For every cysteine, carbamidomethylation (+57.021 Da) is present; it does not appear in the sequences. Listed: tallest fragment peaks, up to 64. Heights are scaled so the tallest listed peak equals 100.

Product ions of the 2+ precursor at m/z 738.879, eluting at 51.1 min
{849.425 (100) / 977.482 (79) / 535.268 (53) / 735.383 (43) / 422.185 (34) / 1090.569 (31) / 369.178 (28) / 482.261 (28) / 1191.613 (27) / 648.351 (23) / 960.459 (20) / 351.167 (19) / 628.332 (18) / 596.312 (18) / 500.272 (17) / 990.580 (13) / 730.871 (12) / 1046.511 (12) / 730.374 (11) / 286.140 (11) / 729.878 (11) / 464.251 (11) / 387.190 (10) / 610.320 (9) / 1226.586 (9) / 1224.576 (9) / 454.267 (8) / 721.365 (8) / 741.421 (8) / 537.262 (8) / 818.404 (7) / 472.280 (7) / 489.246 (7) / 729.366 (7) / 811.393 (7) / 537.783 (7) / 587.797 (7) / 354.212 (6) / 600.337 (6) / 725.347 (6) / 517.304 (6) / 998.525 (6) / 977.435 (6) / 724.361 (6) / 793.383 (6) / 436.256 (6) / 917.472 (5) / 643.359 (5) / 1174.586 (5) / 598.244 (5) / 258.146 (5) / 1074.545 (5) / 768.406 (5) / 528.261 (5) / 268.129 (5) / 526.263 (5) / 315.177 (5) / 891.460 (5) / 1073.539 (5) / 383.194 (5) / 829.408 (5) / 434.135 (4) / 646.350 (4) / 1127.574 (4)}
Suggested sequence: EGVTLQNSILCSR (confidence 0.99)
Modifications: only the fixed ones
Theoretical neutral mass: 1475.7402 Da
Cleavages seen: 8 of 12
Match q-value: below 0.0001
Order not shown by the fragments: E1-V3, C11-R13
Peak labels: {"y3 +CSR": 422.185, "y4 +L": 535.268, "y5 +I": 648.351, "y6 +S": 735.383, "y7 +N": 849.425, "y8 +Q": 977.482, "y8^2+": 489.246, "y9 +L": 1090.569, "y10 +T": 1191.613, "y10^2+": 596.312, "b3 +EGV": 286.140, "b4 +T": 387.190, "b5 +L": 500.272, "b6 +Q": 628.332, "b8 +NS": 829.408, "y8-17": 960.459, "y9-17": 1073.539, "y10-17": 1174.586, "y10-17^2+": 587.797, "b3-18": 268.129, "b4-18": 369.178, "b5-18": 482.261, "b6-18": 610.320, "b7-18": 724.361, "b7-17": 725.347, "b8-18": 811.393, "a3": 258.146, "a5": 472.280, "a6": 600.337, "precursor-18^2+": 729.878, "precursor-18^2+ isotope": 730.374, "precursor-18^2+ 2nd isotope": 730.871, "y9-17 isotope": 1074.545}

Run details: Source organism: Adineta vaga. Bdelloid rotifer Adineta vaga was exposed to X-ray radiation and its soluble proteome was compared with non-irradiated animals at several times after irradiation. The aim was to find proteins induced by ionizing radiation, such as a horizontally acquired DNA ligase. Sample details: material: whole animal soluble protein extract. Proteins were digested with trypsin. Spectrometer: timsTOF Pro.